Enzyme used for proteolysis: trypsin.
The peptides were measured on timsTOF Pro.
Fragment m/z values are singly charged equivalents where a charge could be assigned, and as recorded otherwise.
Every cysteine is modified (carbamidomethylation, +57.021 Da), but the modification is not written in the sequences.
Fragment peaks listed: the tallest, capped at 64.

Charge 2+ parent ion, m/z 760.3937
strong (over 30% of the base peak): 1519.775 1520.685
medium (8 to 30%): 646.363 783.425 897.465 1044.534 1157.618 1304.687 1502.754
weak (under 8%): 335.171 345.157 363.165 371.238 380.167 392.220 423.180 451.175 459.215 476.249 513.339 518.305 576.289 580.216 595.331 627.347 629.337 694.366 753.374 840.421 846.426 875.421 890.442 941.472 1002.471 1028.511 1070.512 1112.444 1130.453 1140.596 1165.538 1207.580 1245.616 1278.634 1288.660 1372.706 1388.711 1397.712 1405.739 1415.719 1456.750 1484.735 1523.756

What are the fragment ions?
371.238: y(3)+ +PVR
518.305: y(4)+ +F
646.363: y(5)+ +Q
783.425: y(6)+ +H
392.220: y(6)++
897.465: y(7)+ +N
1044.534: y(8)+ +F
1157.618: y(9)+ +L
1304.687: y(10)+ +F
1405.739: y(11)+ +T
363.165: b(3)+ +NTF
476.249: b(4)+ +L
1002.471: b(8)+
629.337: y(5)-NH3+
1140.596: y(9)-NH3+
1388.711: y(11)-NH3+
694.366: y(11)-H2O++
345.157: b(3)-H2O+
335.171: a(3)+
1519.775: precursor+
380.167: internal NHQ

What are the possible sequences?
- NTFLFNHQFPVR: almost certain, 99%

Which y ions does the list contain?
y3, y4, y5, y6, y7, y8, y9, y10 and y11.

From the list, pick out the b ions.
b3, b4 and b8.

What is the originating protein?
Zinc finger protein 57 (Zfp57, Q8C6P8), residues 102 to 113.